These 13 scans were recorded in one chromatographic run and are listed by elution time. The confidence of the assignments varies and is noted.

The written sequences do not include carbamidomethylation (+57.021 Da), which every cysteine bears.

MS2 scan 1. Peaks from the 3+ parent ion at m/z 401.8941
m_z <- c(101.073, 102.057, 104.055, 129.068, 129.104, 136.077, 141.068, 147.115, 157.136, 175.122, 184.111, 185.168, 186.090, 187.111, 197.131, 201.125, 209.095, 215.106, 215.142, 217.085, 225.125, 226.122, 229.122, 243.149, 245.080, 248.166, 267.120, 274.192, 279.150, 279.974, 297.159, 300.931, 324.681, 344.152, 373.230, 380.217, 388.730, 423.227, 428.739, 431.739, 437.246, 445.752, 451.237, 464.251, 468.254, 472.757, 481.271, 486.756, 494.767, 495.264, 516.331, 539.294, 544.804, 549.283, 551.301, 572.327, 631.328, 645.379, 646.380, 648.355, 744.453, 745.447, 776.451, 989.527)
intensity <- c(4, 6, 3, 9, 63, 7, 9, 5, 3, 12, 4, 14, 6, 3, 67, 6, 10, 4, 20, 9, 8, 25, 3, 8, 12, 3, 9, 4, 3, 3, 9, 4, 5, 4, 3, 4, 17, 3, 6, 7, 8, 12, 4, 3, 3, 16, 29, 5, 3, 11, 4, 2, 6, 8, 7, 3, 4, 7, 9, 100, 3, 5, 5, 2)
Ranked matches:
1. TLTEKEIDVR	70%
Fragment assignments: 175.122 (y1) | 197.131 (b2-H2O) | 215.142 (b2) | 274.192 (y2) | 380.217 (y6^2) | 486.756 (y8-NH3^2) | 495.264 (y8^2) | 631.328 (y5) | 989.527 (y8)

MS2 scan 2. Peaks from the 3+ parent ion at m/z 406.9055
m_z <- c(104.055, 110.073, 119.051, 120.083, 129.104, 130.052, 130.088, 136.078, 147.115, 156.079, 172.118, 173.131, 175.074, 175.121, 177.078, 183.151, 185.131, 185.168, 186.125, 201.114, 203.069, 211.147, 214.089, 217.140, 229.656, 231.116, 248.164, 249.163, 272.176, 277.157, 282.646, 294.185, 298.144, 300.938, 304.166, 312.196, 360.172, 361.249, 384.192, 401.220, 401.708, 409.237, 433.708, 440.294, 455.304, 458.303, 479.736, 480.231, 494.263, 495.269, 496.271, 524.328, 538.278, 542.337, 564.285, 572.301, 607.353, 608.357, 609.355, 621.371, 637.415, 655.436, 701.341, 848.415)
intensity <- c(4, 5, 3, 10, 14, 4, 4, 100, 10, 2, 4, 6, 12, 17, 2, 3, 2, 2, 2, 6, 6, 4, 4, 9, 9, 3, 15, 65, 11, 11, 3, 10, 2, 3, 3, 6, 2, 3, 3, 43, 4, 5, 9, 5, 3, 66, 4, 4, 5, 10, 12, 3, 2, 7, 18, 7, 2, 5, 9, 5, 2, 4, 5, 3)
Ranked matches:
1. GKLGVSIYPER	99%
Fragment assignments: 136.078 (immonium Y) | 175.121 (y1) | 186.125 (b2) | 201.114 (y3^2) | 282.646 (y4^2) | 304.166 (y2) | 384.192 (y3-NH3) | 401.220 (y3) | 455.304 (b5) | 524.328 (b6-H2O) | 542.337 (b6) | 564.285 (y4) | 637.415 (b7-H2O)
Probable second peptide in the scan: MIQFYEHPR, charge 3, m/z 407.54; its peaks: 272.176 (y2) | 409.237 (y3) | 538.278 (y4) | 701.341 (y5) | 848.415 (y6)

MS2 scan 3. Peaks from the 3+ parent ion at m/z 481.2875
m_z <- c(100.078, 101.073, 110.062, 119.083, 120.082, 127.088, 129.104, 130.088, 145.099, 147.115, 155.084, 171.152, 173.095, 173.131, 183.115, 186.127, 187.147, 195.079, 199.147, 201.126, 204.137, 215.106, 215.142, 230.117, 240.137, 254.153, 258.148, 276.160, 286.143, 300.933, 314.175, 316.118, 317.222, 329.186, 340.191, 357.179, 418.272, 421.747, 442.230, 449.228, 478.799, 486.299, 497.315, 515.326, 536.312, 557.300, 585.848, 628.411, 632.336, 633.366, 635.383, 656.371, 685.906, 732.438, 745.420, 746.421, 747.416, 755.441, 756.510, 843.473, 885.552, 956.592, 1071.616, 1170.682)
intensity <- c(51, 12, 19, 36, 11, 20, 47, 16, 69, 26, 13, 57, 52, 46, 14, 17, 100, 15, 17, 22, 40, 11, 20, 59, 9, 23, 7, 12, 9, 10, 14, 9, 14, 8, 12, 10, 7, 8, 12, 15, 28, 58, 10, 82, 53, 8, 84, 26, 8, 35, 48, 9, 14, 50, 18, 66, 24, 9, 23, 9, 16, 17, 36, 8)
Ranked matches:
1. ATVVDAEKLPTLGK	99%
Fragment assignments: 129.104 (y1-H2O) | 130.088 (y1-NH3) | 145.099 (a2) | 147.115 (y1) | 155.084 (b2-H2O) | 171.152 (VV-CO internal) | 173.095 (b2) | 186.127 (y2-H2O) | 187.147 (TL-CO internal) | 199.147 (VV internal) | 201.126 (y4-NH3^2) | 204.137 (y2) | 215.106 (VD internal) | 215.142 (TL internal) | 240.137 (EK-H2O internal) | 254.153 (b3-H2O) | 258.148 (EK internal) | 286.143 (VDA internal) | 314.175 (VVD internal) | 316.118 (DAE internal) | 317.222 (y3) | 329.186 (AEK internal) | 418.272 (y4) | 478.799 (y9^2) | 497.315 (y5-H2O) | 515.326 (y5) | 536.312 (y10^2) | 557.300 (b6) | 585.848 (y11^2) | 628.411 (y6) | 635.383 (y12^2) | 685.906 (y13^2) | 756.510 (y7) | 885.552 (y8) | 956.592 (y9) | 1071.616 (y10) | 1170.682 (y11)

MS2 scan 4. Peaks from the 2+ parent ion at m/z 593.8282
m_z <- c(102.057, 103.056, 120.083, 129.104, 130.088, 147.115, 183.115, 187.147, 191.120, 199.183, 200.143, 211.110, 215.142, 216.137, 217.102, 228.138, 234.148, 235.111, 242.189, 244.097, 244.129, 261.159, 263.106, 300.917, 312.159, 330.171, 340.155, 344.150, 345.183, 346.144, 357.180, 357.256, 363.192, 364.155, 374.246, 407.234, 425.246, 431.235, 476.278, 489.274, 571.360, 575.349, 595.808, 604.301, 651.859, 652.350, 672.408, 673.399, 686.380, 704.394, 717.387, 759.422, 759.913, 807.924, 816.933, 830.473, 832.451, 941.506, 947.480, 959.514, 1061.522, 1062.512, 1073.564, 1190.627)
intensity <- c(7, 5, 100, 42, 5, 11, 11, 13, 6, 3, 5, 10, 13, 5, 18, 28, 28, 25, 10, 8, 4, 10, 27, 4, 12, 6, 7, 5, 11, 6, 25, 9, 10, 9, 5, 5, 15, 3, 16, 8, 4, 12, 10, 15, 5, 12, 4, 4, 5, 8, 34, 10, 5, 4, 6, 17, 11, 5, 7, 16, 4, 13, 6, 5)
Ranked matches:
1. LNEIIDDLNK	99%
Fragment assignments: 102.057 (immonium E) | 129.104 (y1-H2O) | 130.088 (y1-NH3) | 147.115 (y1) | 200.143 (a2) | 211.110 (b2-NH3) | 228.138 (b2) | 244.129 (y2-NH3) | 261.159 (y2) | 340.155 (b3-NH3) | 344.150 (IDD internal) | 357.180 (b3) | 374.246 (y3) | 489.274 (y4) | 604.301 (y5) | 717.387 (y6) | 830.473 (y7) | 941.506 (y8-H2O) | 959.514 (y8) | 1073.564 (y9)
Probable second peptide in the scan: FDTILKDNGAEVIESK, charge 3, m/z 593.65; its peaks: 234.148 (y2) | 263.106 (b2) | 363.192 (y3) | 364.155 (b3) | 476.278 (y4) | 575.349 (y5) | 704.394 (y6) | 832.451 (y8) | 1061.522 (y10)

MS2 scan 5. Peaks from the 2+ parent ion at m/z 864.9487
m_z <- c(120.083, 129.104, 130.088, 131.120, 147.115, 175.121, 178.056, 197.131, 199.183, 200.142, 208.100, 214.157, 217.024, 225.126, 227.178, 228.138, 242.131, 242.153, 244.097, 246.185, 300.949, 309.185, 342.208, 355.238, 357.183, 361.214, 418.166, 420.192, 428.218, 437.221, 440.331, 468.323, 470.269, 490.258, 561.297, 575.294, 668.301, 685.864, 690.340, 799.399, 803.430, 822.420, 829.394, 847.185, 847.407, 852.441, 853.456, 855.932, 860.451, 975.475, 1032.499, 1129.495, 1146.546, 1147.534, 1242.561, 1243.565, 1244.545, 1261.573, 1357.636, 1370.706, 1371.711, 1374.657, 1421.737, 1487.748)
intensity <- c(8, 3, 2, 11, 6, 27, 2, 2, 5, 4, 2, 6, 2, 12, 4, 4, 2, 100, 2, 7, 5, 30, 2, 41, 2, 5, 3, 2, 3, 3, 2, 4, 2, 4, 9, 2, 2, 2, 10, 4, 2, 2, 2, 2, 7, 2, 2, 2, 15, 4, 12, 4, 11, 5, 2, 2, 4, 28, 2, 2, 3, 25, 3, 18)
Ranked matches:
1. IQIIDNGDGIEAEDVK	99%
Fragment assignments: 129.104 (y1-H2O) | 130.088 (y1-NH3) | 147.115 (y1) | 199.183 (II-CO internal) | 214.157 (a2) | 225.126 (b2-NH3) | 227.178 (II internal) | 242.153 (b2) | 246.185 (y2) | 342.208 (IID internal) | 355.238 (b3) | 361.214 (y3) | 440.331 (a4) | 468.323 (b4) | 470.269 (QIID internal) | 490.258 (y4) | 561.297 (y5) | 690.340 (y6) | 799.399 (y15-H2O^2) | 803.430 (y7) | 860.451 (y8) | 975.475 (y9) | 1032.499 (y10) | 1146.546 (y11) | 1243.565 (y12-H2O) | 1244.545 (y12-NH3) | 1261.573 (y12) | 1357.636 (y13-NH3) | 1374.657 (y13) | 1487.748 (y14)

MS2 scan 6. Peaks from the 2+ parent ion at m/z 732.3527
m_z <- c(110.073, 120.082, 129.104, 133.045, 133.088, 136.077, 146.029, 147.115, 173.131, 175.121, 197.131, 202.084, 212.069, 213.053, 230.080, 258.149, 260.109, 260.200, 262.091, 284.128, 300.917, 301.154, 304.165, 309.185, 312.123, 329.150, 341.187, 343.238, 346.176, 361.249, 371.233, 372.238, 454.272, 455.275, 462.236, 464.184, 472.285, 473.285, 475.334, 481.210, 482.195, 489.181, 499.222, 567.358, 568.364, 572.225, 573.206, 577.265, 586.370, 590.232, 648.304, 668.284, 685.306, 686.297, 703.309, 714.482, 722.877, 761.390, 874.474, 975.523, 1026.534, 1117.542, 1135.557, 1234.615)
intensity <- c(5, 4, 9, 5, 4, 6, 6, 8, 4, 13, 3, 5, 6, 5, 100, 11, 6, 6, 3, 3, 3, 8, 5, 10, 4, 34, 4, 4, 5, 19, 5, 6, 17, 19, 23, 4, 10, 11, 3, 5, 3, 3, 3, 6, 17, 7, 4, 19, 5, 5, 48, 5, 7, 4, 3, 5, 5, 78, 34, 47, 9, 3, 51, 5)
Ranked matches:
1. DNVCTIIADSAER	99%
Fragment assignments: 133.045 (immonium C(cam)) | 175.121 (y1) | 202.084 (a2) | 212.069 (b2-H2O) | 213.053 (b2-NH3) | 230.080 (b2) | 260.109 (VC internal) | 262.091 (CT internal) | 301.154 (a3) | 304.165 (y2) | 312.123 (b3-NH3) | 329.150 (b3) | 462.236 (y4) | 489.181 (b4) | 572.225 (b5-H2O) | 573.206 (b5-NH3) | 577.265 (y5) | 590.232 (b5) | 648.304 (y6) | 685.306 (b6-H2O) | 686.297 (b6-NH3) | 761.390 (y7) | 874.474 (y8) | 975.523 (y9) | 1117.542 (y10-H2O) | 1135.557 (y10) | 1234.615 (y11)

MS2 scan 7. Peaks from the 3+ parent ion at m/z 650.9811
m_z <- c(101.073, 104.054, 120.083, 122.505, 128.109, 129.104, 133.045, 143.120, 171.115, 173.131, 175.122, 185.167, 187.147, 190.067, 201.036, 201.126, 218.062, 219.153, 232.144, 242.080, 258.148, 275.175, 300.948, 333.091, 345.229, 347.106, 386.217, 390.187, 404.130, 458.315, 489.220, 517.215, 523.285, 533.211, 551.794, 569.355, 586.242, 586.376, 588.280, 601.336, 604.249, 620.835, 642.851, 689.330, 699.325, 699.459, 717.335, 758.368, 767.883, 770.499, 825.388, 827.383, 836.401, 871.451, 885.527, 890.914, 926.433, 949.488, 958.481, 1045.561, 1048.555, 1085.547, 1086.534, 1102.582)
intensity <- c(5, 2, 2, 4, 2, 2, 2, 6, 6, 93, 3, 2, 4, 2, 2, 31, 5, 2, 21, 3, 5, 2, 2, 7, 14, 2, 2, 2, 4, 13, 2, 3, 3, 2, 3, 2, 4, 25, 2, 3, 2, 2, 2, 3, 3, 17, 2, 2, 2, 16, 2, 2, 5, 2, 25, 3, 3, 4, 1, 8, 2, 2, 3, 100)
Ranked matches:
1. VAMDYADHVIFTSDNPR	90%
Fragment assignments: 104.054 (immonium M) | 120.083 (immonium F) | 143.120 (a2) | 171.115 (b2) | 175.122 (y1) | 386.217 (y3) | 588.280 (y5) | 689.330 (y6) | 767.883 (y13^2) | 825.388 (y14^2) | 836.401 (y7) | 890.914 (y15^2) | 926.433 (y16^2) | 949.488 (y8) | 1048.555 (y9)
Probable second peptide in the scan: TVGCDAIQIIGR, charge 2, m/z 651.85; its peaks: 201.126 (b2) | 232.144 (y2) | 258.148 (b3) | 345.229 (y3) | 458.315 (y4) | 533.211 (b5) | 586.376 (y5) | 604.249 (b6) | 699.459 (y6) | 717.335 (b7) | 770.499 (y7) | 885.527 (y8) | 958.481 (b9) | 1045.561 (y9) | 1102.582 (y10)

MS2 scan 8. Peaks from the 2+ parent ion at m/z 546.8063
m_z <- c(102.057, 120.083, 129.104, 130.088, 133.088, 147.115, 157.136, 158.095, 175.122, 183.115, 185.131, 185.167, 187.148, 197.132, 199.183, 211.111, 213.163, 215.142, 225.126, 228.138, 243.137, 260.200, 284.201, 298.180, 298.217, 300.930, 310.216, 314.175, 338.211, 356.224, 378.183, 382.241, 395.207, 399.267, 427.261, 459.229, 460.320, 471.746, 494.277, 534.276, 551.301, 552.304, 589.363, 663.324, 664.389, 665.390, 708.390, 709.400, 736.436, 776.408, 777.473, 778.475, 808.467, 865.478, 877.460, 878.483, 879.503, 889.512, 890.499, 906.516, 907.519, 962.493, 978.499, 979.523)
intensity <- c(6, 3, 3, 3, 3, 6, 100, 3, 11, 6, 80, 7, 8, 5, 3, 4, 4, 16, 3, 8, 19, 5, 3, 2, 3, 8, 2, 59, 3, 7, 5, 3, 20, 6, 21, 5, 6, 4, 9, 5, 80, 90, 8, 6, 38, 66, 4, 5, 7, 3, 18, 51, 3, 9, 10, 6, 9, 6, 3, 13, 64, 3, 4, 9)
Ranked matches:
1. LNEFESLIK	90%
Fragment assignments: 102.057 (immonium E) | 120.083 (immonium F) | 129.104 (y1-H2O) | 130.088 (y1-NH3) | 147.115 (y1) | 211.111 (b2-NH3) | 228.138 (b2) | 260.200 (y2) | 460.320 (y4) | 589.363 (y5) | 736.436 (y6) | 865.478 (y7) | 962.493 (y8-NH3) | 979.523 (y8)
Probable second peptide in the scan: ALELIGVGYR, charge 2, m/z 545.82; its peaks: 175.122 (y1) | 185.131 (b2) | 314.175 (b3) | 395.207 (y3) | 427.261 (b4) | 494.277 (y4) | 551.301 (y5) | 664.389 (y6) | 777.473 (y7) | 906.516 (y8)

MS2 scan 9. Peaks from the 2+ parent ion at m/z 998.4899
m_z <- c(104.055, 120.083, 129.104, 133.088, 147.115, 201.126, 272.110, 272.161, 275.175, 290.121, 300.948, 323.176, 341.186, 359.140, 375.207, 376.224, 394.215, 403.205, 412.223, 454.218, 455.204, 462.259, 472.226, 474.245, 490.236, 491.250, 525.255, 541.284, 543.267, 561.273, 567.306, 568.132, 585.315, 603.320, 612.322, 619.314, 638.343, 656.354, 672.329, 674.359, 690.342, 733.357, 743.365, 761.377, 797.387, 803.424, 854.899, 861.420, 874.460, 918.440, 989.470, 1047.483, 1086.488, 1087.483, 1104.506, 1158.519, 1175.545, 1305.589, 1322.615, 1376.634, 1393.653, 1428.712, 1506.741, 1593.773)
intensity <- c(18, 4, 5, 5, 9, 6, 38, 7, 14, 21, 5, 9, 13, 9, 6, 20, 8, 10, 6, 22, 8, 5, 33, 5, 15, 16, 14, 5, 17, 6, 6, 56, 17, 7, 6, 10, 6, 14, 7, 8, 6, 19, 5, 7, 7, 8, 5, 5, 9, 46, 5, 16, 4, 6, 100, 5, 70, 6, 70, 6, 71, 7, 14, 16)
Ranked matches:
1. GTMLSIAFAGEGQNQDTGAK	99%
Fragment assignments: 104.055 (immonium M) | 120.083 (immonium F) | 129.104 (y1-H2O) | 147.115 (y1) | 201.126 (y2-NH3) | 272.110 (b3-H2O) | 275.175 (y3) | 290.121 (b3) | 376.224 (y4) | 403.205 (b4) | 472.226 (b5-H2O) | 490.236 (b5) | 491.250 (y5) | 585.315 (b6-H2O) | 603.320 (b6) | 619.314 (y6) | 656.354 (b7-H2O) | 674.359 (b7) | 733.357 (y7) | 797.387 (y16^2) | 803.424 (b8-H2O) | 861.420 (y8) | 874.460 (b9-H2O) | 918.440 (y9) | 1047.483 (y10) | 1086.488 (y11-H2O) | 1087.483 (y11-NH3) | 1104.506 (y11) | 1158.519 (y12-NH3) | 1175.545 (y12) | 1305.589 (y13-NH3) | 1322.615 (y13) | 1376.634 (y14-NH3) | 1393.653 (y14) | 1506.741 (y15) | 1593.773 (y16)

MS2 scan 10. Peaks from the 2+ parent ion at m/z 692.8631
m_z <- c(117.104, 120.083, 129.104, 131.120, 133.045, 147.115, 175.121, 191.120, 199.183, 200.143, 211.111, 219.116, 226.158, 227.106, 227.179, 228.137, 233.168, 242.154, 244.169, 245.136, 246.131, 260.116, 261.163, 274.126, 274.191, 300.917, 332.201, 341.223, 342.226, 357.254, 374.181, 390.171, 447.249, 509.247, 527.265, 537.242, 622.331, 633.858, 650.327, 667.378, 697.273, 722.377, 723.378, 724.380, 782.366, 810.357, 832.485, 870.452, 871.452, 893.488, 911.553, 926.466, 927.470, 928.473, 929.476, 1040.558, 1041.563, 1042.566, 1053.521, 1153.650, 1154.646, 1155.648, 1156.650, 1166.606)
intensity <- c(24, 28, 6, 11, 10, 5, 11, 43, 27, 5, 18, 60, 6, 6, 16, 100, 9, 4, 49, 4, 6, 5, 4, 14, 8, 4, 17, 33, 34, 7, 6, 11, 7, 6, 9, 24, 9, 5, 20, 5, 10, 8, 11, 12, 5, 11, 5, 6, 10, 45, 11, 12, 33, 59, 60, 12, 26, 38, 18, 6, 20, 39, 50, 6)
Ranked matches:
1. AFICPEYFIPK	99%
Fragment assignments: 120.083 (immonium F) | 129.104 (y1-H2O) | 133.045 (immonium C(cam)) | 147.115 (y1) | 191.120 (a2) | 219.116 (b2) | 226.158 (y2-H2O) | 244.169 (y2) | 332.201 (b3) | 357.254 (y3) | 390.171 (PEY internal) | 447.249 (y7^2) | 527.265 (y8^2) | 537.242 (PEYF internal) | 650.327 (PEYFI internal) | 893.488 (y7) | 1053.521 (y8) | 1166.606 (y9)

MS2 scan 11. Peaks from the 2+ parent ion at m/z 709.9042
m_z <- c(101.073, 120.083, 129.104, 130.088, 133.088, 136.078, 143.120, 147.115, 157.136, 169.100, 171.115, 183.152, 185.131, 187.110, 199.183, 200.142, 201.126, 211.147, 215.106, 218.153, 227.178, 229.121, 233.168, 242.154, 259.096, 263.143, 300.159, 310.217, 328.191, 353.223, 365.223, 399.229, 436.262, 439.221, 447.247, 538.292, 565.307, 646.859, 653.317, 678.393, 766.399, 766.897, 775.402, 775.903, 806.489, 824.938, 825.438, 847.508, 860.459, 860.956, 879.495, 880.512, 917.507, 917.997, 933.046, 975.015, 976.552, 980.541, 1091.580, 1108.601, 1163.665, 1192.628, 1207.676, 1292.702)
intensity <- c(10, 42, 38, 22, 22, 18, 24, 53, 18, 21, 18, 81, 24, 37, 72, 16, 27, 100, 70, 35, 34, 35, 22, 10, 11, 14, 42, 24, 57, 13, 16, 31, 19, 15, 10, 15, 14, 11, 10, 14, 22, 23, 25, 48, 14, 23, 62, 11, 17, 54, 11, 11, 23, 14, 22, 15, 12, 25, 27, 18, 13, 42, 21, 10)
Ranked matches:
1. LLTDETEMLLLK	90%
Fragment assignments: 129.104 (y1-H2O) | 130.088 (y1-NH3) | 147.115 (y1) | 199.183 (a2) | 227.178 (b2) | 310.217 (b3-H2O) | 365.223 (y6-NH3^2) | 847.508 (y7) | 976.552 (y8) | 1091.580 (y9) | 1192.628 (y10)

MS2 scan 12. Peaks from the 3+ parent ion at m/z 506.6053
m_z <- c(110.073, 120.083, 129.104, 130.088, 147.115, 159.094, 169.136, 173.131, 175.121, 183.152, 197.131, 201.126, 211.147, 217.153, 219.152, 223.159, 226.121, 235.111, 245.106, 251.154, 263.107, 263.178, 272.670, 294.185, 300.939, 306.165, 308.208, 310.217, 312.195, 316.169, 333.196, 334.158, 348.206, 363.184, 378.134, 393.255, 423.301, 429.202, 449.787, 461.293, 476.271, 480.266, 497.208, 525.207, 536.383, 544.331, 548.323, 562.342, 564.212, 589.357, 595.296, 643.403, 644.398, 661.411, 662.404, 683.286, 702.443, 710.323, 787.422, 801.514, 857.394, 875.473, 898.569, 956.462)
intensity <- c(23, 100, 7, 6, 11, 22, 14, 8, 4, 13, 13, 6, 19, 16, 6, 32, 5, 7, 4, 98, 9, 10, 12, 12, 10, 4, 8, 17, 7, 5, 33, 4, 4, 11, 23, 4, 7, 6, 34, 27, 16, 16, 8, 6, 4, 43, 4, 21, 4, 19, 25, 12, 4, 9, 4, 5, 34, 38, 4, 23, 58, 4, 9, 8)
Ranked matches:
1. HLPITVFDDFWK	99%
Fragment assignments: 110.073 (immonium H) | 120.083 (immonium F) | 129.104 (y1-H2O) | 130.088 (y1-NH3) | 147.115 (y1) | 159.094 (immonium W) | 173.131 (TV-CO internal) | 201.126 (TV internal) | 223.159 (a2) | 235.111 (FD-CO internal) | 251.154 (b2) | 263.107 (FD internal) | 272.670 (b5-H2O^2) | 294.185 (PIT-H2O internal) | 312.195 (PIT internal) | 316.169 (y2-NH3) | 333.196 (y2) | 334.158 (FW internal) | 348.206 (b3) | 378.134 (FDD internal) | 429.202 (y6^2) | 461.293 (b4) | 480.266 (y3) | 525.207 (FDDF internal) | 544.331 (b5-H2O) | 562.342 (b5) | 564.212 (DDFW internal) | 595.296 (y4) | 643.403 (b6-H2O) | 661.411 (b6) | 710.323 (y5) | 857.394 (y6) | 956.462 (y7)
Probable second peptide in the scan: LPVLLLGMR, charge 2, m/z 506.33; its peaks: 175.121 (y1) | 211.147 (b2) | 306.165 (y2) | 310.217 (b3) | 363.184 (y3) | 423.301 (b4) | 476.271 (y4) | 589.357 (y5) | 702.443 (y6) | 801.514 (y7) | 898.569 (y8)

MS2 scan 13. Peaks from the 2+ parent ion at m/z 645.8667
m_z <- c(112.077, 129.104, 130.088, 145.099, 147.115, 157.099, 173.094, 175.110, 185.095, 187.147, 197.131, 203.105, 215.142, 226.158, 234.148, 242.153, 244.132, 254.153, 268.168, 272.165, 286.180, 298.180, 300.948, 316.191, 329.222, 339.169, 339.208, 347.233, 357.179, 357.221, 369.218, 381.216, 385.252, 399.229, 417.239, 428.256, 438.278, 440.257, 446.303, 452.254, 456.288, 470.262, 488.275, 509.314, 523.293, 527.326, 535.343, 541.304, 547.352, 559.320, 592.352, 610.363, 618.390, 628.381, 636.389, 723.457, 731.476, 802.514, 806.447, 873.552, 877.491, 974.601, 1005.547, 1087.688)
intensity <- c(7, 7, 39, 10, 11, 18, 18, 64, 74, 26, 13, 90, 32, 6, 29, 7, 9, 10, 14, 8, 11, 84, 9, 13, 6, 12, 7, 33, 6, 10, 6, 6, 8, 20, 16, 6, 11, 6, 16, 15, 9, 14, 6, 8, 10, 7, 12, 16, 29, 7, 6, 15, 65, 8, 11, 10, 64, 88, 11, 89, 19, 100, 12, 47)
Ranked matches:
1. TAIQAFEELLR	90%
Fragment assignments: 145.099 (a2) | 173.094 (b2) | 268.168 (b3-H2O) | 286.180 (b3) | 806.447 (y6) | 877.491 (y7) | 1005.547 (y8)
Probable second peptide in the scan: TTLTAAIATVLSK, charge 2, m/z 645.40; its peaks: 147.115 (y1) | 203.105 (b2) | 234.148 (y2) | 316.191 (b3) | 347.233 (y3) | 417.239 (b4) | 446.303 (y4) | 488.275 (b5) | 547.352 (y5) | 618.390 (y6) | 731.476 (y7) | 802.514 (y8) | 873.552 (y9) | 974.601 (y10) | 1087.688 (y11)

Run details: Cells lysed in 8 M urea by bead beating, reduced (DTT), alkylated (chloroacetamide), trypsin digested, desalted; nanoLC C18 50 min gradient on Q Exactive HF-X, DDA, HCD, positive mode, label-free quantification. Sample conditions: material: bacterial cells; medium: meat simulation medium; time: exponential growth phase. Proteins were subjected to digestion with trypsin. Which instrument and fragmentation? Q Exactive HF-X and HCD.